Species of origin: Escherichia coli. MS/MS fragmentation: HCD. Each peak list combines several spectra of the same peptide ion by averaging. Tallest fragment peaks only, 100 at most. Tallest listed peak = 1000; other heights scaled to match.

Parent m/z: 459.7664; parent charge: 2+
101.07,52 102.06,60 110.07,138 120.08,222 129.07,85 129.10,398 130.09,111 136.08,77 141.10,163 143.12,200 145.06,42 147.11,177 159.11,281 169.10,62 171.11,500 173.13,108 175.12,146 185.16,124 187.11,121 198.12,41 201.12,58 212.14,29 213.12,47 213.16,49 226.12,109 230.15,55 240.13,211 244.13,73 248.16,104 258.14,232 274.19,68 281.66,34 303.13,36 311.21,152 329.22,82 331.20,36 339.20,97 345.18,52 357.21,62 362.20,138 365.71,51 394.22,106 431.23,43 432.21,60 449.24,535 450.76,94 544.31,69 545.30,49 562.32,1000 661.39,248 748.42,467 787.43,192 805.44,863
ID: LGSVLSNTK
How sure: confident, 99%
Formula: C39H71N11O14
Explained intensity: 85%
Backbone bonds with an ion: 8 of 8
Order not shown by the fragments: none
Peaks accounted for: 129.10 (y1-H2O+), 130.09 (y1-NH3+), 143.12 (a2+), 145.06 (internal GS), 147.11 (y1+), 159.11 (internal SV-CO), 169.10 (internal SV-H2O), 171.11 (b2+), 173.13 (internal LS-CO), 185.16 (internal VL-CO), 187.11 (internal SV), 201.12 (internal LS), 213.16 (internal VL), 226.12 (internal GSV-H2O), 230.15 (a3+), 240.13 (b3-H2O+), 244.13 (internal GSV), 248.16 (y2+), 258.14 (b3+), 281.66 (y5++), 303.13 (internal SNT), 329.22 (a4+), 331.20 (y6++), 339.20 (b4-H2O+), 345.18 (y3-NH3+), 357.21 (b4+), 362.20 (y3+), 365.71 (y7-H2O++), 394.22 (y8-H2O++), 431.23 (y4-H2O+), 432.21 (y4-NH3+), 449.24 (y4+), 450.76 (precursor-H2O++), 544.31 (y5-H2O+), 545.30 (y5-NH3+), 562.32 (y5+), 661.39 (y6+), 748.42 (y7+), 787.43 (y8-H2O+), 805.44 (y8+)